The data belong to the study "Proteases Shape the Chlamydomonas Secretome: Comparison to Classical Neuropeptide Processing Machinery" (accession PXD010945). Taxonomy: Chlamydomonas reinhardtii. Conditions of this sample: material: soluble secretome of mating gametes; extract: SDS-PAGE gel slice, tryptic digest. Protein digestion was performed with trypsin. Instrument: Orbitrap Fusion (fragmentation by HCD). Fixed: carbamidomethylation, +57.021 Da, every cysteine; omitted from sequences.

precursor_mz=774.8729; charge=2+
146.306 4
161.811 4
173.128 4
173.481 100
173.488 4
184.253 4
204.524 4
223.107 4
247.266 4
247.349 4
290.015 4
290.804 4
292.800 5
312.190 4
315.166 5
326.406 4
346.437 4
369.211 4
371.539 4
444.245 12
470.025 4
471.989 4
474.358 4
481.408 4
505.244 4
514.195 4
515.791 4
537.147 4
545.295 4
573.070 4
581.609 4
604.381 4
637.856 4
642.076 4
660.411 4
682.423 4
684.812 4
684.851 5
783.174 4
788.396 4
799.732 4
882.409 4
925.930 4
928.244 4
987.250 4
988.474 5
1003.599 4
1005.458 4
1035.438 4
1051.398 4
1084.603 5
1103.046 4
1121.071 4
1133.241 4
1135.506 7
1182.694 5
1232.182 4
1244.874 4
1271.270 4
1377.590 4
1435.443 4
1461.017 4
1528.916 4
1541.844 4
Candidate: SINVM(+15.99)AEGWTPAEK
Assignment confidence: 0.90
Modifications: oxidation on M5; Monoisotopic mass: 1547.7290 Da; Bond coverage: 6 of 13; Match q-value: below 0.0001; From protein: heme oxygenase (biliverdin-producing) (CHLRE_10g423500v5, A0A2K3D9D4); Species: Chlamydomonas reinhardtii
Peak identities: [(173.128, "a2"), (315.166, "b3"), (444.245, "y4"), (545.295, "y5"), (788.396, "y7"), (988.474, "y9"), (1135.506, "y10")]